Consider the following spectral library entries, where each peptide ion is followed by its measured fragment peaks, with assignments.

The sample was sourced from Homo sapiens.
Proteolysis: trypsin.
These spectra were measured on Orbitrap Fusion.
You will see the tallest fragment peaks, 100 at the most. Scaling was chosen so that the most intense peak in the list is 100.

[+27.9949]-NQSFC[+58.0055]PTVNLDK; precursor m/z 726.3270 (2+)
110.0717 9
110.0795 4
119.4661 4
120.0810 23 imm F
129.1022 22 y1-H2O
130.0870 8 y1-NH3
133.0609 7
136.0758 21
143.0447 9 b1
147.1134 20 y1
157.1341 7
160.0723 28
169.5967 6
173.1296 11
173.4919 100
175.1196 15
181.0970 8
185.0927 7
185.1292 8
185.1660 11
197.1976 6
211.1449 7
213.1606 7
226.0821 18
230.4751 8
241.0826 8
244.0921 9
248.0708 22
253.0945 26 b2-H2O
262.1400 14 y2
271.1044 40 b2
276.0663 43
280.1677 10
288.2063 12
297.1570 10
297.9950 7
312.1321 9
322.1160 37
323.1008 31
335.3374 8
340.1274 84 b3-H2O
341.1094 9 b3-NH3
358.1359 20 b3
389.1509 62
412.2250 12
418.2158 12
435.2352 8
469.1894 9
470.1684 7
481.2576 11
481.3385 14
487.1967 26 b4-H2O
488.2197 21
489.2701 41 y4
520.7758 36
525.3057 12 int(PTVNL)
536.2888 11
623.3184 34
640.3330 19 int(PTVNLD)
664.3005 10
738.3491 41
768.4326 9 y7-H2O
769.4114 15 y7-NH3
786.4407 89 y7
851.4312 54
943.4968 11
947.4577 81 y8
964.5167 71
983.9957 9
1002.8971 8
1040.5443 32
1063.5891 58
1094.5237 30 y9
1176.6566 12
1181.5504 17 y10
1182.5651 18
Chance of being right: 0.90

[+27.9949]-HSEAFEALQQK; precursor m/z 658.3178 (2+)
110.0713 50 imm H
120.0811 7 imm F
129.0662 4
129.1023 32 y1-H2O
130.0864 11 y1-NH3
136.0760 8
138.0668 8 a1
139.6238 4
143.6104 4
147.1129 20 y1
166.0612 55 b1
173.4928 49
175.1194 12
182.7573 5
183.1124 5
187.1093 5
225.0987 25 a2
235.0833 19 b2-H2O
239.1507 8
240.0981 8
240.1345 7
253.0940 49 b2
257.1287 8
257.1617 16 y2-H2O
258.1455 35 y2-NH3
275.1721 25 y2
286.7187 5
336.1318 14
346.1155 8
346.2111 6
348.1560 7 int(EAF)
354.1452 14 a3
364.1279 28 b3-H2O
368.1982 11
369.1789 9
370.2130 5 int(LQQ)
382.1380 45 b3
385.2206 22 y3-H2O
386.2064 31 y3-NH3
403.2306 17 y3
425.1820 11 a4
435.1624 19 b4-H2O
453.1750 62 b4
480.5053 6
480.6074 6
516.3167 17 y4
572.2501 9 a5
582.2345 8 b5-H2O
586.3358 7
587.3555 35 y5
600.2462 21 b5
609.2892 6
635.3168 21
640.8061 26
644.3257 16
649.3179 100 prec-H2O++
700.3303 9
711.2806 14 b6-H2O
716.3984 31 y6
729.2899 32 b6
782.3168 28 b7-H2O
799.9539 8
800.3276 39 b7
863.4658 46 y7
895.4019 15 b8-H2O
913.4154 16 b8
934.5046 45 y8
1023.4561 11 b9-H2O
1045.5367 9 y9-H2O
1063.5481 22 y9
1150.5823 31 y10
1161.5519 7
Chance of being right: 0.90